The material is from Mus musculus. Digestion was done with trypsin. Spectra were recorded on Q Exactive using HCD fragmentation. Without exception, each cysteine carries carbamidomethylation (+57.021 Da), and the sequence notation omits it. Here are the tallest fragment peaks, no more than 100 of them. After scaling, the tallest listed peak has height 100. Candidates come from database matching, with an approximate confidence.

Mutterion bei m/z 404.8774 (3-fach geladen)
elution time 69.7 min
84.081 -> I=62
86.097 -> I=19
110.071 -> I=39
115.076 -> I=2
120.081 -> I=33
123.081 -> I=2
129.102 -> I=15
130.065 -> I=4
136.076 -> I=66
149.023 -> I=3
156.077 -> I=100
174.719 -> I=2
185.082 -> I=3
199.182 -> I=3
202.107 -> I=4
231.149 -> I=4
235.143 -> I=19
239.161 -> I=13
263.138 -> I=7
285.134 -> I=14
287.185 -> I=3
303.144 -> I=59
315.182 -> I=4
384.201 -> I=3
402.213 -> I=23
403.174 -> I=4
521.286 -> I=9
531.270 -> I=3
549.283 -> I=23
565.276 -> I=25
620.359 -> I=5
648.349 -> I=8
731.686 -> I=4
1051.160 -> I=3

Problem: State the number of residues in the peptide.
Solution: Residues: 9.

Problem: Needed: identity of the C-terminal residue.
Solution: Histidine [H].

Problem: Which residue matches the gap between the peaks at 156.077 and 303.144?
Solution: Subtraction gives 147.067, which matches the residue mass of phenylalanine (F) (147.068).

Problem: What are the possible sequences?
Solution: KWSFVYVFH [almost certain]

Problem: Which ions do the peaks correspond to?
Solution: 84.081 [imm. K-NH3] | 110.071 [imm. H] | 120.081 [imm. F] | 136.076 [imm. Y] | 156.077 [y1] | 235.143 [int. VY-CO] | 263.138 [int. VY] | 285.134 [y2-H2O] | 287.185 [a2] | 303.144 [y2] | 315.182 [b2] | 384.201 [b3-H2O] | 402.213 [b3] | 521.286 [a4] | 531.270 [b4-H2O] | 549.283 [b4] | 565.276 [y4] | 620.359 [a5] | 648.349 [b5]

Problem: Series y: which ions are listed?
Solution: y1, y2 and y4.

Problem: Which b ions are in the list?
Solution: b2, b3, b4 and b5.

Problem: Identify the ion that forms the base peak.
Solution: The ion y1 accounts for m/z 156.077: the last residue (H), charge 1+.

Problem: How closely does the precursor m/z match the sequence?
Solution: Calc. m/z 404.8782, error -2.0 ppm.